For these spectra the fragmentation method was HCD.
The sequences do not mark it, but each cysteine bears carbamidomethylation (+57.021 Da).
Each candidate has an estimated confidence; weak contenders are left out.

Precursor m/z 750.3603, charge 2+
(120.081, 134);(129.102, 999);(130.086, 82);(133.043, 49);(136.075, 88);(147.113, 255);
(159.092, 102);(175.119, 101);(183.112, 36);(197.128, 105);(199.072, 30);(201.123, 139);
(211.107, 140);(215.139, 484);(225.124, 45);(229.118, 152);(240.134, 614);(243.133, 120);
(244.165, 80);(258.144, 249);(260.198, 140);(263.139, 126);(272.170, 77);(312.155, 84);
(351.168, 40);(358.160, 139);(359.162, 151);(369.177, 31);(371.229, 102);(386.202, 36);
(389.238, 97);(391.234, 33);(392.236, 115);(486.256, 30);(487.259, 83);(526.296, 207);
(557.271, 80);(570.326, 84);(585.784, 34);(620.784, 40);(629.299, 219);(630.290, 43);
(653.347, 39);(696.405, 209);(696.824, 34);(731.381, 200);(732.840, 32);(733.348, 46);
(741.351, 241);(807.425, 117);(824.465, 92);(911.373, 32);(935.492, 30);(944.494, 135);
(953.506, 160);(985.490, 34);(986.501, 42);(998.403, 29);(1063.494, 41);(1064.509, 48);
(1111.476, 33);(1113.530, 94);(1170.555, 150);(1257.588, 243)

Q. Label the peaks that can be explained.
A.
147.113: y1 +K
260.198: y2 +I
389.238: y3 +E
526.296: y4 +H
696.405: y6 +GL
824.465: y7 +Q
953.506: y8 +E
1113.530: y9 +C
557.271: y9 2+
1170.555: y10 +G
585.784: y10 2+
1257.588: y11 +S
629.299: y11 2+
243.133: b2 +EL
1111.476: b10
129.102: y1-H2O
130.086: y1-NH3
371.229: y3-H2O
807.425: y7-NH3
935.492: y8-H2O
620.784: y11-NH3 2+
225.124: b2-H2O
312.155: b3-H2O
369.177: b4-H2O
215.139: a2
741.351: precursor-H2O 2+
183.112: int(LS-H2O)
201.123: int(LS)
240.134: int(LSG-H2O)
258.144: int(LSG)
133.043: Imm-C(cam)

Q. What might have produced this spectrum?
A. ELSGCEQGLHEIK, 0.99

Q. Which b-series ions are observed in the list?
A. b2 and b10.

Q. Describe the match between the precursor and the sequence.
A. m/z calculated: 750.3616. Resulting error: -1.7 ppm.